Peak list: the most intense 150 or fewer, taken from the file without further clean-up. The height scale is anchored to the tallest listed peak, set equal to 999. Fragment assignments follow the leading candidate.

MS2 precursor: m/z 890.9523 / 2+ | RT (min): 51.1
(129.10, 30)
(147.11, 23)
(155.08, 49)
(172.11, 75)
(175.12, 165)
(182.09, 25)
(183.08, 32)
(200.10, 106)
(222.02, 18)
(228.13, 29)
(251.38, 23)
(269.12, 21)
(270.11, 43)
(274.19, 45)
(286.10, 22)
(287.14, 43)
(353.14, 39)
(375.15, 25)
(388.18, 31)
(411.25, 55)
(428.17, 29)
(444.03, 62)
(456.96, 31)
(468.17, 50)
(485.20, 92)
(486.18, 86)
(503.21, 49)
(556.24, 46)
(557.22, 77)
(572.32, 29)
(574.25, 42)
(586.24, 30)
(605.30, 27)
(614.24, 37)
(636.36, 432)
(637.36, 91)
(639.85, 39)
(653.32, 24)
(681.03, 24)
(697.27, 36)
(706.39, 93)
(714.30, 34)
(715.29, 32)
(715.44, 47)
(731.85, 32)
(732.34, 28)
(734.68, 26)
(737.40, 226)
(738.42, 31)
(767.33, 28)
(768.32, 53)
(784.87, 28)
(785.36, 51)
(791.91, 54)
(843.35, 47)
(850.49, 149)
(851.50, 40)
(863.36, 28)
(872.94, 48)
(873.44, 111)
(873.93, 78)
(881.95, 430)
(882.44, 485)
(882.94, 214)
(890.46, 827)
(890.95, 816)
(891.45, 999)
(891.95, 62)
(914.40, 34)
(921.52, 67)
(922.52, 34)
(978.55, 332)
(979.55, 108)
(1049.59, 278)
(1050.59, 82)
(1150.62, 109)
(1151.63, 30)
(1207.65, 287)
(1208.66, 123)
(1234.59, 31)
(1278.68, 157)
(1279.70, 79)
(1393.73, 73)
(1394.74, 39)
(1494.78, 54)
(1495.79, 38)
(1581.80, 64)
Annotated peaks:
- 172.11: a2
- 175.12: y1
- 182.09: b2-H2O
- 183.08: b2-NH3
- 200.10: b2
- 269.12: b3-H2O
- 270.11: b3-NH3
- 274.19: y2
- 287.14: b3
- 375.15: int(ASTD)
- 388.18: b4
- 411.25: y3
- 485.20: b5-H2O
- 486.18: b5-NH3
- 503.21: b5
- 556.24: b6-H2O
- 557.22: b6-NH3
- 574.25: b6
- 614.24: b7-NH3
- 636.36: y5
- 637.36: y5 isotope
- 639.85: y13 2+
- 714.30: b8-H2O
- 715.29: b8-NH3
- 737.40: y6
- 843.35: b10-NH3
- 850.49: y7
- 851.50: y7 isotope
- 881.95: precursor-H2O 2+
- 882.44: precursor-H2O 2+ isotope
- 882.94: precursor-H2O 2+ 2nd isotope
- 890.95: precursor 2+
- 891.45: precursor 2+ isotope
- 891.95: precursor 2+ 2nd isotope
- 914.40: b11-NH3
- 921.52: y8
- 922.52: y8 isotope
- 978.55: y9
- 979.55: y9 isotope
- 1049.59: y10
- 1050.59: y10 isotope
- 1150.62: y11
- 1207.65: y12
- 1208.66: y12 isotope
- 1278.68: y13
- 1279.70: y13 isotope
- 1393.73: y14
- 1394.74: y14 isotope
- 1494.78: y15
- 1495.79: y15 isotope
- 1581.80: y16
First choice: QASTDAGTAGALTPQHVR
Reliability: 99%
Molecular formula: C73H121N25O27
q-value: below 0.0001
Measured neutral mass: 1779.890 Da

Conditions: The study covers Homo sapiens and Mus musculus. The proteins had been digested by trypsin. The data come from Q Exactive.